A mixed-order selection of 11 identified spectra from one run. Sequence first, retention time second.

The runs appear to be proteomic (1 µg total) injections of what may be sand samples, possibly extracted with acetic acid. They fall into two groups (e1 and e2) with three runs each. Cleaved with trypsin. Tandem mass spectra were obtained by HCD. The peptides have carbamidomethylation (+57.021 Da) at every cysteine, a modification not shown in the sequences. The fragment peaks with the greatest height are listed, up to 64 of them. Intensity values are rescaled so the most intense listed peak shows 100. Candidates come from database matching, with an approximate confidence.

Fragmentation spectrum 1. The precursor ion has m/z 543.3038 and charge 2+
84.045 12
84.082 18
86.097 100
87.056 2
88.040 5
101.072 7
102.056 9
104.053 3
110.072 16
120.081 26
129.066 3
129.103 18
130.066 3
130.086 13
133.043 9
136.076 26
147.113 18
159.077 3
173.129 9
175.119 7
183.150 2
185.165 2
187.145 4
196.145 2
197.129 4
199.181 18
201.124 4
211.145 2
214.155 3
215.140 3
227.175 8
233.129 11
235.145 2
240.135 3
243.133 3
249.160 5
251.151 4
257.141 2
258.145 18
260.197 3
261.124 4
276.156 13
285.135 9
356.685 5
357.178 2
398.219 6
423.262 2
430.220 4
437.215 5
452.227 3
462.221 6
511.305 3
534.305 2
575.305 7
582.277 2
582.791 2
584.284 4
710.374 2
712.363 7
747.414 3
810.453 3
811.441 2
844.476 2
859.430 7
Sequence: LLFHLADEK
Posterior probability: 0.99
What each peak is: 147.11 y1 | 276.16 y2 | 462.22 y4 | 575.31 y5 | 712.36 y6 | 356.69 y6^2 | 859.43 y7 | 430.22 y7^2 | 227.18 b2 | 511.31 b4 | 810.45 b7 | 129.10 y1-H2O | 130.09 y1-NH3 | 258.15 y2-H2O | 199.18 a2 | 251.15 HL internal | 257.14 FH-CO internal | 285.14 FH internal | 398.22 LFH internal | 437.22 HLAD internal | 84.05 immonium E-H2O | 84.08 immonium K-NH3 | 86.10 immonium L/I | 88.04 immonium D | 102.06 immonium E | 110.07 immonium H | 120.08 immonium F
Recorded at 40.3 min

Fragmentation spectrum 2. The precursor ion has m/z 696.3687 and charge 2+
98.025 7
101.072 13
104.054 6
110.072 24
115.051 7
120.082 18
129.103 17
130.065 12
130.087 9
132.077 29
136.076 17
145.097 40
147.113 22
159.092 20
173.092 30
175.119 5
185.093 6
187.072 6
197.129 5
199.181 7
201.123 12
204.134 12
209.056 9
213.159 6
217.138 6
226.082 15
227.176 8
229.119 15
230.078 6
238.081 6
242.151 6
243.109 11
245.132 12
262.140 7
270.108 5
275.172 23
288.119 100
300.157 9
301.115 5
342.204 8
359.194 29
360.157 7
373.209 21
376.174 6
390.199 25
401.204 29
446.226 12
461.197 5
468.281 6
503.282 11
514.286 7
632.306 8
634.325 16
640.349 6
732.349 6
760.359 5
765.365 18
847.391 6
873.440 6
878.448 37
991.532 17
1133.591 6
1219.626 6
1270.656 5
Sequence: TADLILMMLDAGK
Posterior probability: 0.99
What each peak is: 147.11 y1 | 204.13 y2 | 275.17 y3 | 390.20 y4 | 503.28 y5 | 634.33 y6 | 765.37 y7 | 878.45 y8 | 991.53 y9 | 173.09 b2 | 288.12 b3 | 401.20 b4 | 514.29 b5 | 129.10 y1-H2O | 130.09 y1-NH3 | 270.11 b3-H2O | 145.10 a2 | 373.21 a4 | 187.07 AD internal | 199.18 LI-CO internal | 201.12 DL-CO internal | 217.14 LM-CO internal | 227.18 LI internal | 229.12 DL internal | 245.13 LM internal | 300.16 ADL internal | 342.20 DLI internal | 360.16 MLD internal | 376.17 LMM internal | 104.05 immonium M
Probably mixed in: NQADNIYHFLLQWSPDK [z=3] - 243.11 b2 | 262.14 y2 | 359.19 y3 | 446.23 y4 | 632.31 y5 | 760.36 y6 | 1270.66 y10
Recorded at 81.7 min

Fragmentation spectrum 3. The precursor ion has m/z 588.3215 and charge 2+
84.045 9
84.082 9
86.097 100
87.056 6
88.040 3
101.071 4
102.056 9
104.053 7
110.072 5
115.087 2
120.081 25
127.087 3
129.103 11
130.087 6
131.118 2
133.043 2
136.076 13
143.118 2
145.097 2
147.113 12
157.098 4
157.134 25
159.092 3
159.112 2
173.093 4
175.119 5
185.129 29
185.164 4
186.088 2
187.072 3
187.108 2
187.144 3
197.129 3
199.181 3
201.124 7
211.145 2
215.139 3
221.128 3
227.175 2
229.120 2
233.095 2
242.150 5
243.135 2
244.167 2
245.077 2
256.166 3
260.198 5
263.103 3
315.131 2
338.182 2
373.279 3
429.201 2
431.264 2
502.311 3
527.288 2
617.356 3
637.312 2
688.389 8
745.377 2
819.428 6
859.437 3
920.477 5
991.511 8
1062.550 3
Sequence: LAATMADELLK
Posterior probability: 0.99
What each peak is: 147.11 y1 | 260.20 y2 | 373.28 y3 | 617.36 y5 | 688.39 y6 | 819.43 y7 | 920.48 y8 | 991.51 y9 | 1062.55 y10 | 185.13 b2 | 256.17 b3 | 129.10 y1-H2O | 130.09 y1-NH3 | 157.13 a2 | 145.10 AT-CO internal | 173.09 AT internal | 187.07 AD internal | 199.18 LL-CO internal | 215.14 EL-CO internal | 227.18 LL internal | 233.10 TM internal | 243.14 EL internal | 245.08 DE internal | 429.20 ADEL internal | 84.05 immonium E-H2O | 84.08 immonium K-NH3 | 86.10 immonium L/I | 88.04 immonium D | 102.06 immonium E | 104.05 immonium M
Recorded at 48.6 min

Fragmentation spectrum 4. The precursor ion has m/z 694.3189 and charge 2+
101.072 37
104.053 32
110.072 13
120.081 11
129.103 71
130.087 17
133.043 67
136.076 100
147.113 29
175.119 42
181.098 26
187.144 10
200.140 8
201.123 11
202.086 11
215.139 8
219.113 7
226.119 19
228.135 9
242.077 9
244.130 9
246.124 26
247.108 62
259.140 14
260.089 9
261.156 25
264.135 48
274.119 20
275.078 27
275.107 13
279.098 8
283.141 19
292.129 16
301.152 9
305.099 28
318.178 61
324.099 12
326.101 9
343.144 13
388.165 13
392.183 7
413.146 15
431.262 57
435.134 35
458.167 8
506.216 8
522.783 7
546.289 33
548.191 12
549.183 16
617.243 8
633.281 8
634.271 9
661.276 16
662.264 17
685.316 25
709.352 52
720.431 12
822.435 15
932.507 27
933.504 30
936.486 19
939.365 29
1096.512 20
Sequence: QYCNIYDIGNK
Posterior probability: 0.99
What each peak is: 147.11 y1 | 261.16 y2 | 318.18 y3 | 431.26 y4 | 546.29 y5 | 709.35 y6 | 822.44 y7 | 936.49 y8 | 1096.51 y9 | 292.13 b2 | 129.10 y1-H2O | 130.09 y1-NH3 | 244.13 y2-NH3 | 301.15 y3-NH3 | 274.12 b2-H2O | 435.13 b3-NH3 | 548.19 b4-H2O | 549.18 b4-NH3 | 661.28 b5-H2O | 662.26 b5-NH3 | 939.37 b7-H2O | 101.07 a1 | 264.14 a2 | 685.32 p-H2O^2 | 200.14 NI-CO internal | 228.14 NI internal | 279.10 YD internal | 324.10 YC internal | 388.17 CNI internal | 392.18 IYD internal | 133.04 immonium C(cam) | 136.08 immonium Y
Recorded at 35.8 min

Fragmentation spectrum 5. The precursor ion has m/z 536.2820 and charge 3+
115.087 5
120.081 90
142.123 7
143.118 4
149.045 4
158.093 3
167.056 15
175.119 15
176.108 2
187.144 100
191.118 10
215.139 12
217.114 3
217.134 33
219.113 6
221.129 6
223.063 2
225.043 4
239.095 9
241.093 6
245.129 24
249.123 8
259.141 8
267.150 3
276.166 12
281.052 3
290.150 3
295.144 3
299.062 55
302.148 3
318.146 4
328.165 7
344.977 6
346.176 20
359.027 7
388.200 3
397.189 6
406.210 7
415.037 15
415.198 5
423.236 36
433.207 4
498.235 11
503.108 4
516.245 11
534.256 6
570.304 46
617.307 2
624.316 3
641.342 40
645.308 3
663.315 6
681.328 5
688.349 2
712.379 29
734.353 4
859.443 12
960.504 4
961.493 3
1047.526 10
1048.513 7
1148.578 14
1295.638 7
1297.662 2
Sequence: TIPFTSTFAAFFTR
Posterior probability: 0.99
What each peak is: 175.12 y1 | 276.17 y2 | 423.24 y3 | 570.30 y4 | 641.34 y5 | 712.38 y6 | 859.44 y7 | 1047.53 y9 | 1148.58 y10 | 1295.64 y11 | 215.14 b2 | 158.09 y1-NH3 | 259.14 y2-NH3 | 406.21 y3-NH3 | 624.32 y5-NH3 | 187.14 a2 | 191.12 FA-CO internal | 217.13 PF-CO internal | 219.11 FA internal | 221.13 FT-CO internal | 245.13 PF internal | 249.12 FT internal | 267.15 FF-CO internal | 290.15 FAA internal | 295.14 FF internal | 328.17 PFT-H2O internal | 346.18 PFT internal | 433.21 PFTS internal | 534.26 PFTST internal | 681.33 PFTSTF internal | 120.08 immonium F
Recorded at 84.5 min

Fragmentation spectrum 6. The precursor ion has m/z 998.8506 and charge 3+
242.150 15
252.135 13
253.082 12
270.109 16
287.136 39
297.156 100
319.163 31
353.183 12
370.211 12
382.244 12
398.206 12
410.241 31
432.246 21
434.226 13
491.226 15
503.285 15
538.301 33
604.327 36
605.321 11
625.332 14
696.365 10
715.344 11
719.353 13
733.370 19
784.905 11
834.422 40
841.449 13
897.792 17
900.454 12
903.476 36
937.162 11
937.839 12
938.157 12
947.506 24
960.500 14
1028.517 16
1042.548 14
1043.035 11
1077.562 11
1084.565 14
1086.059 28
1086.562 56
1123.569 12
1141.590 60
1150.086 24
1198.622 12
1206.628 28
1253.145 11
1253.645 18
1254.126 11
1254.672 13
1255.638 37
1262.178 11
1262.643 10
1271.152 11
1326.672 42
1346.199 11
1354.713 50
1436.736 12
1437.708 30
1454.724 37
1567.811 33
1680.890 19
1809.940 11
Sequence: NATPAQLQSFQQLIQANGHLTETALDGK
Posterior probability: 0.99
What each peak is: 319.16 y3 | 432.25 y4 | 503.29 y5 | 604.33 y6 | 733.37 y7 | 834.42 y8 | 947.51 y9 | 1084.57 y10 | 1141.59 y11 | 1255.64 y12 | 1326.67 y13 | 1454.72 y14 | 1567.81 y15 | 1680.89 y16 | 1042.55 y19^2 | 1086.06 y20^2 | 1150.09 y21^2 | 1206.63 y22^2 | 1354.71 y25^2 | 903.48 y25^3 | 937.16 y26^3 | 287.14 b3 | 696.37 b7 | 1123.57 y11-H2O | 1436.74 y14-H2O | 1437.71 y14-NH3 | 719.35 y14-NH3^2 | 960.50 y18-NH3^2 | 1077.56 y20-NH3^2 | 1346.20 y25-NH3^2 | 270.11 b3-NH3 | 242.15 QL internal | 297.16 PAQ internal | 370.21 QLQ internal | 398.21 TPAQ internal | 410.24 PAQL internal | 491.23 QSFQ internal | 538.30 PAQLQ internal | 625.33 PAQLQS internal | 1086.56 y20^2 iso1
Recorded at 70.0 min

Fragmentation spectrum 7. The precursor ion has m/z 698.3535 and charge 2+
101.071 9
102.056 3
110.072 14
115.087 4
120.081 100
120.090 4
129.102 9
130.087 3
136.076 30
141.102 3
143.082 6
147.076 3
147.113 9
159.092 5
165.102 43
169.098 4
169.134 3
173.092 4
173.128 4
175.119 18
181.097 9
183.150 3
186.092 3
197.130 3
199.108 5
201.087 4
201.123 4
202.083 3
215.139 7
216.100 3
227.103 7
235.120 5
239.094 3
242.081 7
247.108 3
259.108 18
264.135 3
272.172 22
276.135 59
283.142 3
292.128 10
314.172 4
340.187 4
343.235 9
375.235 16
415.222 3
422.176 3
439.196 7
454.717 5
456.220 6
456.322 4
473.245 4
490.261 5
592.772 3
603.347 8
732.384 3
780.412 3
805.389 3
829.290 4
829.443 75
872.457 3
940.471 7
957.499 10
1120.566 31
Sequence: FQYQPEIDTVR
Posterior probability: 0.99
What each peak is: 175.12 y1 | 375.24 y3 | 490.26 y4 | 603.35 y5 | 732.38 y6 | 829.44 y7 | 415.22 y7^2 | 957.50 y8 | 1120.57 y9 | 276.14 b2 | 439.20 b3 | 940.47 y8-NH3 | 259.11 b2-NH3 | 422.18 b3-NH3 | 173.13 TV-CO internal | 199.11 PE-CO internal | 201.12 TV internal | 227.10 PE internal | 264.14 QY-CO internal | 292.13 QY internal | 340.19 PEI internal | 101.07 immonium Q | 102.06 immonium E | 120.08 immonium F | 136.08 immonium Y
Recorded at 39.7 min

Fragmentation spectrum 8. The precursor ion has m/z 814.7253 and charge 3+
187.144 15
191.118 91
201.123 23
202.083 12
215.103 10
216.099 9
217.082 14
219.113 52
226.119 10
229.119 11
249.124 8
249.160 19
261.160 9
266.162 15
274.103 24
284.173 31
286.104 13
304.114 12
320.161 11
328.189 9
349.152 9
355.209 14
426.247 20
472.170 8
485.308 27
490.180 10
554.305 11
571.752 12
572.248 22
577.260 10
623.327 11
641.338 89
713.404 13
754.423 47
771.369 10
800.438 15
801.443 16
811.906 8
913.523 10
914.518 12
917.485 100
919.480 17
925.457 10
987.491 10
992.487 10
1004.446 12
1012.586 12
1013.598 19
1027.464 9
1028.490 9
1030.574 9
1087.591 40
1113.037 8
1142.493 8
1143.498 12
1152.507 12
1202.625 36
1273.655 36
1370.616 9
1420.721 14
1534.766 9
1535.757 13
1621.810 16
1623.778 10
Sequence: AFTDSADLSNFADGIYISQAAHK
Posterior probability: 0.99
What each peak is: 284.17 y2 | 355.21 y3 | 426.25 y4 | 554.31 y5 | 641.34 y6 | 754.42 y7 | 917.49 y8 | 1030.57 y9 | 1087.59 y10 | 1202.63 y11 | 1273.66 y12 | 1420.72 y13 | 1534.77 y14 | 1621.81 y15 | 925.46 y17^2 | 219.11 b2 | 320.16 b3 | 266.16 y2-H2O | 623.33 y6-H2O | 191.12 a2 | 201.12 LS internal | 202.08 SN internal | 216.10 SQ internal | 217.08 TD internal | 229.12 DL internal | 249.12 FT internal | 274.10 DSA internal | 286.10 TDS-H2O internal | 304.11 TDS internal | 349.15 SNF internal | 1535.76 y14 iso1
Recorded at 64.5 min

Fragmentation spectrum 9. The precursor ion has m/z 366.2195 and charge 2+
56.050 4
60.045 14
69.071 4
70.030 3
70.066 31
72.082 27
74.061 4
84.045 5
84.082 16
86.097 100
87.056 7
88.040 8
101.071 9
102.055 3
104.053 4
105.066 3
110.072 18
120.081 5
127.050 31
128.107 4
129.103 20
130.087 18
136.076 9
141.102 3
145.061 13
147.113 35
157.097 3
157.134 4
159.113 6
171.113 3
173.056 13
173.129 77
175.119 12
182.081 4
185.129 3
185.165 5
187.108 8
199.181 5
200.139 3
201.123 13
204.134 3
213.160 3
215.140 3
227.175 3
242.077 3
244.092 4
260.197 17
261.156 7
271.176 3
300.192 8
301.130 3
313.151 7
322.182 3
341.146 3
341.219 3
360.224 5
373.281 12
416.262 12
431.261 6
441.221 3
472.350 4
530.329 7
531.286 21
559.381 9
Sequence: GDSVILK
Posterior probability: 0.99
What each peak is: 147.11 y1 | 260.20 y2 | 373.28 y3 | 472.35 y4 | 559.38 y5 | 173.06 b2 | 129.10 y1-H2O | 130.09 y1-NH3 | 242.08 b3-H2O | 341.15 b4-H2O | 145.06 a2 | 300.19 SVI internal | 60.05 immonium S | 72.08 immonium V | 84.08 immonium K-NH3 | 86.10 immonium L/I | 88.04 immonium D
Recorded at 16.4 min

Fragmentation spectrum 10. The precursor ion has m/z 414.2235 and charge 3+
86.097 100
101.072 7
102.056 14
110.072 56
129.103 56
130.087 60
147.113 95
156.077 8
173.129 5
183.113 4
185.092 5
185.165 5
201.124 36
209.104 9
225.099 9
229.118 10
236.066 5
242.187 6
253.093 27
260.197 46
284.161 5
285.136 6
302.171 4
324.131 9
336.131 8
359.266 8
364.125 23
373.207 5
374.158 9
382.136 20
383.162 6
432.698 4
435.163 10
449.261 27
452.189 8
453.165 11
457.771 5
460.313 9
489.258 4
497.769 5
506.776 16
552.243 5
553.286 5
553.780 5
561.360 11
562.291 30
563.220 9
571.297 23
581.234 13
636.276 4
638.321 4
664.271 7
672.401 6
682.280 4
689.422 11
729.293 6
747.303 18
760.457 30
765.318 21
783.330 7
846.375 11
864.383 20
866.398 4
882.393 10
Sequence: VEDHAQTTVIK
Posterior probability: 0.99
What each peak is: 147.11 y1 | 260.20 y2 | 359.27 y3 | 460.31 y4 | 561.36 y5 | 689.42 y6 | 760.46 y7 | 449.26 y8^2 | 506.78 y9^2 | 571.30 y10^2 | 229.12 b2 | 552.24 b5 | 882.39 b8 | 129.10 y1-H2O | 130.09 y1-NH3 | 242.19 y2-H2O | 497.77 y9-H2O^2 | 562.29 y10-H2O^2 | 864.38 b8-H2O | 432.70 b8-H2O^2 | 201.12 a2 | 209.10 HA internal | 225.10 DH-CO internal | 253.09 DH internal | 284.16 TTV-H2O internal | 302.17 TTV internal | 324.13 DHA internal | 364.13 EDH-H2O internal | 382.14 EDH internal | 452.19 DHAQ internal | 86.10 immonium L/I | 101.07 immonium Q | 102.06 immonium E | 110.07 immonium H
Recorded at 11.7 min

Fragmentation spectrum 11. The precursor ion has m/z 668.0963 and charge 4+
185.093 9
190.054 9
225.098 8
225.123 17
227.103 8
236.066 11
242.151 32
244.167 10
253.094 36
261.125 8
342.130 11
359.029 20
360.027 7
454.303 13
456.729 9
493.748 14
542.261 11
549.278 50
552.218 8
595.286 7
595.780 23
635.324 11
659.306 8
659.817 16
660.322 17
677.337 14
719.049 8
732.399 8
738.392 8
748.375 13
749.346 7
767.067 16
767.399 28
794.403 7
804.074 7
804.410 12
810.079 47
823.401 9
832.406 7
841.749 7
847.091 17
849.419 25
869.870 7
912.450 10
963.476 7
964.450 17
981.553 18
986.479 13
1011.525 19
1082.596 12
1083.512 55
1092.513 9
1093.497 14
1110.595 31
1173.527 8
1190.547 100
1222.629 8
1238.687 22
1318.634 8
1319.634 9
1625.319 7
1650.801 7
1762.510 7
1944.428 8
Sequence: IQESGGSRPQIVVKPEDTAQPYNR
Posterior probability: 0.99
What each peak is: 549.28 y4 | 677.34 y5 | 748.38 y6 | 849.42 y7 | 964.45 y8 | 1093.50 y9 | 1190.55 y10 | 595.78 y10^2 | 1318.63 y11 | 659.82 y11^2 | 719.05 y19^3 | 767.07 y21^3 | 810.08 y22^3 | 242.15 b2 | 659.31 b7 | 912.45 b9 | 456.73 b9^2 | 794.40 b22^3 | 832.41 b23^3 | 660.32 y5-NH3 | 1173.53 y10-NH3 | 225.12 b2-NH3 | 227.10 PE internal | 261.13 PY internal | 342.13 PED internal | 767.40 y21^3 iso1 | 1319.63 y11 iso1
Recorded at 28.0 min